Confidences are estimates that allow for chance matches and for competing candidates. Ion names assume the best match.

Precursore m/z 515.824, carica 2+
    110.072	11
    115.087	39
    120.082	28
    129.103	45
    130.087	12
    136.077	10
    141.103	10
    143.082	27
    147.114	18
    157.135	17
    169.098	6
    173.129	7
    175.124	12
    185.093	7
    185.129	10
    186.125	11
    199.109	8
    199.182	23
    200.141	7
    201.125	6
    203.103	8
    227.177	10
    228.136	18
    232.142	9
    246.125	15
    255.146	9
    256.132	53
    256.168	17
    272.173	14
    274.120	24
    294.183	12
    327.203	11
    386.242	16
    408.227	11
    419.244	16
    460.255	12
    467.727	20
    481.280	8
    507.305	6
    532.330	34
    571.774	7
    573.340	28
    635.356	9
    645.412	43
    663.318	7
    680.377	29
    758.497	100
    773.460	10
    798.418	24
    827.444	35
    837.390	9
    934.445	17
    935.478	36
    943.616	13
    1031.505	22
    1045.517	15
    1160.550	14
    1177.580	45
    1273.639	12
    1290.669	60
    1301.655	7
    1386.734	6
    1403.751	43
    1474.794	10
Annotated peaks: immonium F (120.08), b2-H2O (255.15), b2-NH3 (256.13), y2 (272.17), b3 (386.24), y3 (419.24), y4 (532.33), y5 (645.41), y6 (758.50)
Candidate peptides:
1. (cam)-SKLILFPR	about even, 55%
2. SK(cam)LILFPR	less likely, 35%
The peaks do not settle the modification site.
Protein's organism: Homo sapiens
Neutral mass: 1029.633 Da

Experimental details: Origin (species): Homo sapiens. Proteins were digested with trypsin. Recorded on Orbitrap Exploris 480. Where isotope peaks gave a fragment's charge, it was converted to its singly charged m/z.